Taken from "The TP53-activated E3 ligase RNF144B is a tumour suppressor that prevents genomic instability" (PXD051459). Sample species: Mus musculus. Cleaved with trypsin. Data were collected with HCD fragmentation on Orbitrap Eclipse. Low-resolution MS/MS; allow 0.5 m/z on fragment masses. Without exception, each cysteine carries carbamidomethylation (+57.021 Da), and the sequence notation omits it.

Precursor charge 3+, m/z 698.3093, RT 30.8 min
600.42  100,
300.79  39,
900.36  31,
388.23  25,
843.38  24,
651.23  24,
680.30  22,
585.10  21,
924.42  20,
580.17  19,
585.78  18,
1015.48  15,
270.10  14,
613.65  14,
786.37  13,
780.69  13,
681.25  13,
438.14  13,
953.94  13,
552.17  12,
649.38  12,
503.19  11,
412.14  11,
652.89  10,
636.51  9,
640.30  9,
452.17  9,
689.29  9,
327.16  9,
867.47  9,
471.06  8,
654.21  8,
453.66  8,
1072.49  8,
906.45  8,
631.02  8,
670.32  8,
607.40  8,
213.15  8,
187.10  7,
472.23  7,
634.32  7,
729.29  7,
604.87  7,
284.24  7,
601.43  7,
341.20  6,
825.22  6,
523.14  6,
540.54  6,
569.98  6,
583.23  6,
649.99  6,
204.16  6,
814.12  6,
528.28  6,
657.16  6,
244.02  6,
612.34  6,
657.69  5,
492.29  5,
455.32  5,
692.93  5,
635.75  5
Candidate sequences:
- PAPDAQAESGPGDGGGEPDGGVR - confident
Modifications: none
Chemical formula: C84H129N27O36
Monoisotopic mass: 2091.9094 Da
Precursor error: -1.6 ppm
Matched intensity: 56%
Bond coverage: 14 of 22
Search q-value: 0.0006
Precursor neutral mass: 2091.906 Da
Fragment matches: 388.23: y(4), 503.19: y(5), 600.42: y(6), 300.79: y(6)^2, 729.29: y(7), 786.37: y(8), 843.38: y(9), 900.36: y(10), 1015.48: y(11), 1072.49: y(12), 585.10: y(13)^2, 613.65: y(14)^2, 452.17: b(5), 580.17: b(6), 651.23: b(7), 867.47: b(9), 924.42: b(10), 654.21: b(15)^2, 583.23: y(6)-17, 604.87: y(14)-18^2, 953.94: y(21)-18^2, 634.32: b(7)-17, 601.43: y(6) isotope